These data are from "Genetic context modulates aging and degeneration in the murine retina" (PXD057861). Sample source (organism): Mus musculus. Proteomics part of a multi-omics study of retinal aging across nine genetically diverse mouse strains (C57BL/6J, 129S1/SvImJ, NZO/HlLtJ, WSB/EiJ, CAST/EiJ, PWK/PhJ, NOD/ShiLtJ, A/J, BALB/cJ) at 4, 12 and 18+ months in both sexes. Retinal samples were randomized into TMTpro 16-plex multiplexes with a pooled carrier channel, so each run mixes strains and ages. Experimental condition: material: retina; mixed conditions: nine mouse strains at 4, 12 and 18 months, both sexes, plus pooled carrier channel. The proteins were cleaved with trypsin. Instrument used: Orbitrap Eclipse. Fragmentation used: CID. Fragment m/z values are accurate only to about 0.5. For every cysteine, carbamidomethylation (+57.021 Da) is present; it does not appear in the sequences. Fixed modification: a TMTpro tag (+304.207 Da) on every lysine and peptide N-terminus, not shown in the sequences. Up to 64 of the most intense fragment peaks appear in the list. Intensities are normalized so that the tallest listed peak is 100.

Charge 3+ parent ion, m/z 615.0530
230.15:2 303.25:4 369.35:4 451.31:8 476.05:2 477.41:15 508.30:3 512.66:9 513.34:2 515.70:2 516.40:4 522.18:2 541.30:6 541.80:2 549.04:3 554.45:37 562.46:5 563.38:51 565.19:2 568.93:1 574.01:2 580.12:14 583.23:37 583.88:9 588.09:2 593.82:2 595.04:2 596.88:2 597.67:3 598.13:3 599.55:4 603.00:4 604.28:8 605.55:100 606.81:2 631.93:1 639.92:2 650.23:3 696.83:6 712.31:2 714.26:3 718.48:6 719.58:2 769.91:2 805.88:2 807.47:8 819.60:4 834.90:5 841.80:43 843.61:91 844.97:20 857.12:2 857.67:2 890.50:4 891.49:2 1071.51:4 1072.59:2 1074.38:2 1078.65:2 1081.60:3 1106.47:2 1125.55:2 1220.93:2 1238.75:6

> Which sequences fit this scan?
1. KSEATIPGK | almost certain

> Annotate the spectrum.
451.31 -> y1; 508.30 -> y2; 605.55 -> y3; 303.25 -> y3²⁺; 718.48 -> y4; 819.60 -> y5; 890.50 -> y6; 369.35 -> b1²⁺; 477.41 -> b3²⁺; 512.66 -> b4²⁺; 563.38 -> b5²⁺; 1238.75 -> b6; 696.83 -> b8²⁺; 807.47 -> b2-NH3; 719.58 -> y4+i; 891.49 -> y6+i

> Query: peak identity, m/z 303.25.
For m/z 303.25, the assignment is y3²⁺: the last 3 residues (PGK), charge 2+.

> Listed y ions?
y1, y2, y3, y4, y5 and y6.

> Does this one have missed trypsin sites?
No cut occurred after K1, so the count is 1.

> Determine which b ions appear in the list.
b1, b3, b4, b5, b6 and b8.